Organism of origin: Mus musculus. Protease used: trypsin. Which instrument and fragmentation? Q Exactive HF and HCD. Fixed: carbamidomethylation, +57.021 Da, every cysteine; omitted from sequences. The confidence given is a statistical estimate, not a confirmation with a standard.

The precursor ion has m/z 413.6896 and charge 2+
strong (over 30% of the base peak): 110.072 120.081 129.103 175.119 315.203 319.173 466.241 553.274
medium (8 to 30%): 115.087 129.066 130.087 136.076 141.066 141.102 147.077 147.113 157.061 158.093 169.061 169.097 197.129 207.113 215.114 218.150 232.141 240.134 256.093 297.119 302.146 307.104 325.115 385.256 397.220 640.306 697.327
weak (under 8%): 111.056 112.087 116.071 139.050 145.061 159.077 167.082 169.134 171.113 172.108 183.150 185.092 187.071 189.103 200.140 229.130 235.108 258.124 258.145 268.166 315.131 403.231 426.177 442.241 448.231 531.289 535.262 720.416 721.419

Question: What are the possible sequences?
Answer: EGSSFSGR (high, 99%)

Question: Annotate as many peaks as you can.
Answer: 175.119 [y1+] | 232.141 [y2+] | 319.173 [y3+] | 466.241 [y4+] | 553.274 [y5+] | 640.306 [y6+] | 697.327 [y7+] | 187.071 [b2+] | 158.093 [y1-NH3+] | 215.114 [y2-NH3+] | 302.146 [y3-NH3+] | 448.231 [y4-H2O+] | 535.262 [y5-H2O+] | 169.061 [b2-H2O+] | 256.093 [b3-H2O+] | 159.077 [a2+] | 145.061 [internal GS] | 207.113 [internal SF-CO] | 235.108 [internal SF] | 112.087 [immonium R-NH3] | 120.081 [immonium F]

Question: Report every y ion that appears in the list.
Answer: y1, y2, y3, y4, y5, y6 and y7.

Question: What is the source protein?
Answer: Adipocyte plasma membrane-associated protein (Apmap, Q9D7N9), residues 29 to 36.

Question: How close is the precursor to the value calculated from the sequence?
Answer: m/z calculated: 413.6881. Resulting error: +3.6 ppm.

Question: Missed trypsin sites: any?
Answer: None were missed.